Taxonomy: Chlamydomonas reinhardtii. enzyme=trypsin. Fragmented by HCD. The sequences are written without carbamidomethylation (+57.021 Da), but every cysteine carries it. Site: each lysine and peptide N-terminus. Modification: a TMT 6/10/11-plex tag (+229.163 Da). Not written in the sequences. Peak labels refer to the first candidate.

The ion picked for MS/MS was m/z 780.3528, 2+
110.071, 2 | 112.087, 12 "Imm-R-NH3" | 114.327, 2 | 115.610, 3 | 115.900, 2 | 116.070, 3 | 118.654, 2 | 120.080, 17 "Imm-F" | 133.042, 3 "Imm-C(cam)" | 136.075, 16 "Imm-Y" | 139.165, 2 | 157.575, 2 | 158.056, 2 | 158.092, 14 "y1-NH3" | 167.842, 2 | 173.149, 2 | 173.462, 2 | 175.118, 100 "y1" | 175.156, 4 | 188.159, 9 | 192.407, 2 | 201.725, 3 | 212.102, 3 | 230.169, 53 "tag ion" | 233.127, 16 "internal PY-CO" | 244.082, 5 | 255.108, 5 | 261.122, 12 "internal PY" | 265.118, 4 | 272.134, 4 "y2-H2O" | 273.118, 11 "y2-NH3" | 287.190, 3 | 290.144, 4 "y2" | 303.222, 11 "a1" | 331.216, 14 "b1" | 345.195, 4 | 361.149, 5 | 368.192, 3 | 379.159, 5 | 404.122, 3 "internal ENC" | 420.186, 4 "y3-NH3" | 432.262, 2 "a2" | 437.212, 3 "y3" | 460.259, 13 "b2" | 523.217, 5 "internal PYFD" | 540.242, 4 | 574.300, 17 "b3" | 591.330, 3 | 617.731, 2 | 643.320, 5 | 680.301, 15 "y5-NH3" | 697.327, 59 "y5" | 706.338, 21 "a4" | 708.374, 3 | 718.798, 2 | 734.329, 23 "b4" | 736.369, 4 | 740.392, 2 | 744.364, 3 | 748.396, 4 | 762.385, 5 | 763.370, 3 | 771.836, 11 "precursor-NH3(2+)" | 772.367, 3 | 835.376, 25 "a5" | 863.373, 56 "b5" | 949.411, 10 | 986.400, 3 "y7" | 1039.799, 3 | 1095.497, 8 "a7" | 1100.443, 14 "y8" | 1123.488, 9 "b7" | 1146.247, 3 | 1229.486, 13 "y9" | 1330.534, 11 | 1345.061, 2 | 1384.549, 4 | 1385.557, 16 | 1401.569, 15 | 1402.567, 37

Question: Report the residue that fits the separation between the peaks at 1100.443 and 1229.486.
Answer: The gap comes to 129.043. The residue that fits is glutamate (E), residue mass 129.043.

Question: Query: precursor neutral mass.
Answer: The value is 1558.691 Da, the product of (m/z − 1.00728) and 2.

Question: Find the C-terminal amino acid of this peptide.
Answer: R, arginine.

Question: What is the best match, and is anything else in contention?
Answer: TENCEPYFDR
Probability correct: 99%
Alternatives: -

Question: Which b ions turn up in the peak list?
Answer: b1, b2, b3, b4, b5 and b7.

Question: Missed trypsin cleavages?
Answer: No, none.

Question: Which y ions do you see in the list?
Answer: y1, y2, y3, y5, y7, y8 and y9.

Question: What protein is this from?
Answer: Cilia- and flagella-associated protein 299 (CHLRE_11g482200v5, A0A2K3D8T3), residues 142 to 151.